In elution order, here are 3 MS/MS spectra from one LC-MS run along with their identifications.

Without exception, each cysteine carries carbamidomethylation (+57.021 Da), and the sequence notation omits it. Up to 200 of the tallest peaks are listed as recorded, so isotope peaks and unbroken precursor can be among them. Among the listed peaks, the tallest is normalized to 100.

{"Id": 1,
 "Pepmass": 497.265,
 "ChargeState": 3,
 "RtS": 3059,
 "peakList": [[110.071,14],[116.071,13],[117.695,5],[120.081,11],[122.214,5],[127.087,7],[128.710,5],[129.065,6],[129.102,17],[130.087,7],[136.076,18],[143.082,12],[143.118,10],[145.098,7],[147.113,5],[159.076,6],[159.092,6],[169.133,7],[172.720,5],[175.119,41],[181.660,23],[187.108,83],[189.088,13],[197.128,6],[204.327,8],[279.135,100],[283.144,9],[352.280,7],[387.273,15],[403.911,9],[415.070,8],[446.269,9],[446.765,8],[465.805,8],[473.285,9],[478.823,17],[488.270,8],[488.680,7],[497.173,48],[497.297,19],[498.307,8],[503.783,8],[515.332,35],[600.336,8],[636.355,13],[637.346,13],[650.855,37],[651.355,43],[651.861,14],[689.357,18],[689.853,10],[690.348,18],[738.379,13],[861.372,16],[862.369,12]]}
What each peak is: y1+ +R = 175.119, y3+ +VL = 387.273, y4+ +Q = 515.332, y10++ = 600.336, y11++ +T = 650.855, b2+ +ST = 189.088, b8+ = 861.372, y11++ isotope = 651.355, y11++ 2nd isotope = 651.861, b8+ isotope = 862.369
Best match: STTNRDEGIQVLR picked at isotope +1 (99%)
Calculated monoisotopic mass: 1487.7692 Da
Precursor neutral mass: 1488.773 Da (M+1 peak)

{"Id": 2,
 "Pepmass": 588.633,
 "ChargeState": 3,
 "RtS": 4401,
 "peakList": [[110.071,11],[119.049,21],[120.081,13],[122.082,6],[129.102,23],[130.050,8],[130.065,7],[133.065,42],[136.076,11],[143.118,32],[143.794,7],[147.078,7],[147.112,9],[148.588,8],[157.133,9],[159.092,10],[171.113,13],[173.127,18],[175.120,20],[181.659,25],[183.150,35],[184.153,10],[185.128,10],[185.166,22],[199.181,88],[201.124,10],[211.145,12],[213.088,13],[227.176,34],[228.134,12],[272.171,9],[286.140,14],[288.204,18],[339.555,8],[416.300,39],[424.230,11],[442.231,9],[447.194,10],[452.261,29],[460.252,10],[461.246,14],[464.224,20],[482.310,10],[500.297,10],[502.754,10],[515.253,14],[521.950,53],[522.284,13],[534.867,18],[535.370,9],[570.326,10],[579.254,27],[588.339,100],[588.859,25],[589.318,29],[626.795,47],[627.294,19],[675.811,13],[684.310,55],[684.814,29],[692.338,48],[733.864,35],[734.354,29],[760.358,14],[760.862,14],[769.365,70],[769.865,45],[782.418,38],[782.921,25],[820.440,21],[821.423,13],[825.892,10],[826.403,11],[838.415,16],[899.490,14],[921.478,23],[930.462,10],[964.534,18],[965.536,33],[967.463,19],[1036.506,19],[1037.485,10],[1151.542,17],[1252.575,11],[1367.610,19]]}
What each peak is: y1+ +R = 175.120, y3+ +W[Dioxidation]A = 464.224, y4+ +D = 579.254, y5+ +L = 692.338, y6+ +K = 820.440, y7+ +T = 921.478, y7++ = 461.246, y8+ +D = 1036.506, y9+ +D = 1151.542, y10+ +T = 1252.575, y10++ = 626.795, y11+ +D = 1367.610, y11++ = 684.310, y13++ +AV = 769.365, y14++ +I = 825.892, b2+ +II = 227.176, y3-NH3+ = 447.194, y13-H2O++ = 760.358, a2+ = 199.181, int AVD = 286.140, imm(W) = 159.092, y10++ isotope = 627.294, y11++ isotope = 684.814, y13-H2O++ isotope = 760.862, y13++ isotope = 769.865
Best match: IIAVDTDDTKLDW[Dioxidation]AR (90%)
Calculated monoisotopic mass: 1762.8737 Da
Precursor neutral mass: 1762.877 Da

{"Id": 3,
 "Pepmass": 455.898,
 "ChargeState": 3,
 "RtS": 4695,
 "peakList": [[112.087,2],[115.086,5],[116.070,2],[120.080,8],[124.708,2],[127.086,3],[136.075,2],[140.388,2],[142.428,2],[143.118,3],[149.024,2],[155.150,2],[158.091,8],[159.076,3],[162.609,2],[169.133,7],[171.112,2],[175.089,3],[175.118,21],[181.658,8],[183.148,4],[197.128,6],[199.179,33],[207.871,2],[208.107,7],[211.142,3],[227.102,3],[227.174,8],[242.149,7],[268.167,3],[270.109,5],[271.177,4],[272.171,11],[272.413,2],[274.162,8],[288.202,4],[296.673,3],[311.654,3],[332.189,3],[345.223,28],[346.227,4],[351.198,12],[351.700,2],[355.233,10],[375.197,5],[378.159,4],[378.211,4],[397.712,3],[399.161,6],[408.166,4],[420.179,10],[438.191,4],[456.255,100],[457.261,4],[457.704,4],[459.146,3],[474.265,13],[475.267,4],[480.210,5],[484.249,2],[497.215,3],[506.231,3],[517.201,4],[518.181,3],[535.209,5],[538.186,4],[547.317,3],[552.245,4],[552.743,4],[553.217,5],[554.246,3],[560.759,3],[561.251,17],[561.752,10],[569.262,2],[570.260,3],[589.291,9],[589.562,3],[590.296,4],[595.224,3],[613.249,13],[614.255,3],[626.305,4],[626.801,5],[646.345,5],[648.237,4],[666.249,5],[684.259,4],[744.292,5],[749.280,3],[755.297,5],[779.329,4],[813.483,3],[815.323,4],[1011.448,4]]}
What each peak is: y1+ +R = 175.118, y2+ +L = 288.202, y3+ +G = 345.223, y4+ +E = 474.265, y5+ +D[Cation:Al] = 613.249, y6+ +M = 744.292, y7+ +A = 815.323, y7++ = 408.166, y8++ +V = 457.704, y9+ +P = 1011.448, y9++ = 506.231, y10++ +Q = 570.260, y11++ +I = 626.801, b2+ +LI = 227.174, b3+ +Q = 355.233, y1-NH3+ = 158.091, y2-NH3+ = 271.177, y4-H2O+ = 456.255, y7-H2O++ = 399.161, y9-H2O++ = 497.215, y10-H2O++ = 561.251, a2+ = 199.179, int VA-CO = 143.118, int PV-CO = 169.133, int VA = 171.112, int PV = 197.128, int IQ = 242.149, int PVA = 268.167, int PVAMD[Cation:Al] = 538.186, imm(R-NH3) = 112.087, y3+ isotope = 346.227, y4-H2O+ isotope = 457.261, y4+ isotope = 475.267, y10-H2O++ isotope = 561.752, y5+ isotope = 614.255
Best match: LIQPVAMDEGLR with an aluminium ion in place of three protons (+23.958 Da); the site is not settled (90%)
Precursor neutral mass: 1364.672 Da

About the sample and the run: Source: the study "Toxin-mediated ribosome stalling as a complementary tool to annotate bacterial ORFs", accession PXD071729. In terms of species, the sample is from Mycobacterium tuberculosis H37Rv. The sample was digested using trypsin. Mass spectrometer: Orbitrap Eclipse.